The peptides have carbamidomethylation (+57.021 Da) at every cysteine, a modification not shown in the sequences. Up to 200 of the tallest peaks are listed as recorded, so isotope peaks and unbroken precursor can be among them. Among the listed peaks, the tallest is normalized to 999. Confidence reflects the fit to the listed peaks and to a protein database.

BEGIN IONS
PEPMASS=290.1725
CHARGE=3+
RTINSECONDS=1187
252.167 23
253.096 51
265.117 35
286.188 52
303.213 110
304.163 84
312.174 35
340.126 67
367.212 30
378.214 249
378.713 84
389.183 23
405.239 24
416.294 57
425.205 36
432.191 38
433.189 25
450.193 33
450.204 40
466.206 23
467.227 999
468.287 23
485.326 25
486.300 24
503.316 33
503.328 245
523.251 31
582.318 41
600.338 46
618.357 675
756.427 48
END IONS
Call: IHDSLKR, probability 0.99
Error: +3.5 ppm; Matched intensity: 50%; Bonds covered: 5 of 6; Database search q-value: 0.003; Stretches of unproven order: K6-R7
Assigned peaks:
m/z 303.213: y2
m/z 416.294: y3
m/z 503.328: y4
m/z 252.167: y4^2
m/z 618.357: y5
m/z 378.214: y6^2
m/z 286.188: y2-NH3
m/z 485.326: y4-H2O
m/z 486.300: y4-NH3
m/z 600.338: y5-H2O
m/z 340.126: int(HDS)
m/z 378.713: y6^2 isotope

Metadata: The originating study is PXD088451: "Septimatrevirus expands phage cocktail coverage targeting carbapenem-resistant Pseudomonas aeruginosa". Proteolysis: trypsin. Instrument for these spectra: timsTOF HT.